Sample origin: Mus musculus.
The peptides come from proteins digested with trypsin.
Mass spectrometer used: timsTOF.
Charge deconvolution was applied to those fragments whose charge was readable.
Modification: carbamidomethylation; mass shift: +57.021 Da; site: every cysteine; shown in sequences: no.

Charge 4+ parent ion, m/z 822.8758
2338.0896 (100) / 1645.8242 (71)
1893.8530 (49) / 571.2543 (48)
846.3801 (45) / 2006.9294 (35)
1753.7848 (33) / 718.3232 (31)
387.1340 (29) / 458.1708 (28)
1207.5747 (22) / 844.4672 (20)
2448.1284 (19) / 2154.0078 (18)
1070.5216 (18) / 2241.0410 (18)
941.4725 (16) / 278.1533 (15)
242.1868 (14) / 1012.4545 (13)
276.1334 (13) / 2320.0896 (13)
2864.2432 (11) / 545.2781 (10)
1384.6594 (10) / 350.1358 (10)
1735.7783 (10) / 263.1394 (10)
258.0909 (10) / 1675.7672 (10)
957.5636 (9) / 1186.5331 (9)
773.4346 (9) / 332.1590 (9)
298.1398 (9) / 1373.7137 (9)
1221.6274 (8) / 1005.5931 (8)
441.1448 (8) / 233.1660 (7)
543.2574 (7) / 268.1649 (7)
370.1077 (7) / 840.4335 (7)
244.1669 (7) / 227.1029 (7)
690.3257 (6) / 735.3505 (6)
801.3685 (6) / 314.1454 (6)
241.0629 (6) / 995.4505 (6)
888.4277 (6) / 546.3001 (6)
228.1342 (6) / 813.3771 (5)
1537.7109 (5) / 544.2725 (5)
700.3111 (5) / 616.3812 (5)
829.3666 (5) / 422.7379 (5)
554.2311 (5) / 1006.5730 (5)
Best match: none found